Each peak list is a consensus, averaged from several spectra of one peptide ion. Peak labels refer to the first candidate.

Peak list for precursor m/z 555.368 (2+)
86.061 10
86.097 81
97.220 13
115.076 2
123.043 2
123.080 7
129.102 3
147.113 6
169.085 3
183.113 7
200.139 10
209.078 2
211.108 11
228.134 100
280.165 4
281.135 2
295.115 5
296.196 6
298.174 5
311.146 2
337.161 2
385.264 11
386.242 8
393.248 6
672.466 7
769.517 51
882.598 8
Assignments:
y1 +K 147.113
y6 672.466
y7 +P 769.517
y7²⁺ 385.264
y8 +L 882.598
b2 +LN 228.134
y1-H2O 129.102
b2-NH3 211.108
a2 200.139
int(PLS-H2O) 280.165
int(PLS) 298.174
imm L/I 86.097
Peptide call: LNLPLSILVK
Estimated probability: 90%
Modifications: none
Formula: C53H96N12O13
Calculated monoisotopic mass: 1108.7220 Da
Cleavages seen: 4 of 9
Species: Escherichia coli

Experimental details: The material is from Escherichia coli. Fragmentation type: HCD.